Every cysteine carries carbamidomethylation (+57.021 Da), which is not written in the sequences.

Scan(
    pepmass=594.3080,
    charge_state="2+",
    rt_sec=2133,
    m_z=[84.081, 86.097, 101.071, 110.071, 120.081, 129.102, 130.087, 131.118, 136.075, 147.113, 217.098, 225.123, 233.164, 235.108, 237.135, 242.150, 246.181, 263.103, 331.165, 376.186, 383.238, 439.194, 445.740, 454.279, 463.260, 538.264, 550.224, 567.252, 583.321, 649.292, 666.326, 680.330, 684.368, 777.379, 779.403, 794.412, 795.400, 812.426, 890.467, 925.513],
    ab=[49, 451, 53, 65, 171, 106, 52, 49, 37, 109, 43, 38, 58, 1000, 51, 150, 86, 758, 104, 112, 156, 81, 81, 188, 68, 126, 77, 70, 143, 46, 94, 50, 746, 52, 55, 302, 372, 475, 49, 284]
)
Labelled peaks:
* 84.081 = imm K-NH3
* 86.097 = imm L/I
* 101.071 = imm Q
* 110.071 = imm H
* 120.081 = imm F
* 129.102 = y1-H2O
* 130.087 = y1-NH3
* 147.113 = y1
* 235.108 = a2
* 237.135 = internal-HV
* 242.150 = internal-LQ
* 246.181 = y2
* 263.103 = b2
* 376.186 = b3
* 383.238 = y3
* 439.194 = internal-TEAH
* 454.279 = y4
* 463.260 = y8^2
* 583.321 = y5
* 684.368 = y6
* 794.412 = y7-H2O
* 795.400 = y7-NH3
* 812.426 = y7
* 925.513 = y8
Candidate: N[Deamidated]FLQTEAHVK, strong
Chemical formula: C53H82N14O17; Matched intensity: 85%; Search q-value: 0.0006; Protein: FAD/NAD(P)-binding domain-containing protein (SMACR_05687, A0A8S8ZW16); Taxon: Sordaria macrospora

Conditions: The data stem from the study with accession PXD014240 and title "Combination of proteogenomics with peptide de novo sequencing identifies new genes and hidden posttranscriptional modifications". Taxon: Sordaria macrospora. Conditions of this sample: strain: R19027 (wild type); genotype: wild type; genome: PRJNA391581; material: mycelium; time: 7 days; medium: BMM liquid medium; method: trypsin digestion, pH 8. Enzyme: trypsin.